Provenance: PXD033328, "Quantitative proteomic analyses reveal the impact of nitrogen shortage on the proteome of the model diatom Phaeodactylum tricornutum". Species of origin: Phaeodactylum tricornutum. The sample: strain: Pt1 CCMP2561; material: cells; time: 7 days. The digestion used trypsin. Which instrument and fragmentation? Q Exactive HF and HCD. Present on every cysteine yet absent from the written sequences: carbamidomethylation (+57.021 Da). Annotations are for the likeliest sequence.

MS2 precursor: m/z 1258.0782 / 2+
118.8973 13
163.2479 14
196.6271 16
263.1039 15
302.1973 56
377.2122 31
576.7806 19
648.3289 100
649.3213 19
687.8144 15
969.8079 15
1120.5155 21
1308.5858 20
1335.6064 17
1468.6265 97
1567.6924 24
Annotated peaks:
y(3)+ +TTR	377.2122
y(6)+ +GVD	648.3289
y(11)+	1120.5155
y(13)+ +ST	1308.5858
y(14)+ +C	1468.6265
b(2)+ +DF	263.1039
b(14)+	1567.6924
Possible sequences:
1. DFIGDWTLVCSTATNADGVDTTR [0.90]
Modified residues: only the fixed ones | Molecular formula: C106H163N29O40S | Precursor mass error: +3.4 ppm | Intensity explained: 63% | Bond coverage: 7 of 22 | Protein: Plastid lipid-associated protein/fibrillin conserved domain-containing protein (PTTT1_LOCUS54028, A0A8J9SJ76) | Organism: Phaeodactylum tricornutum | Precursor neutral mass: 2514.142 Da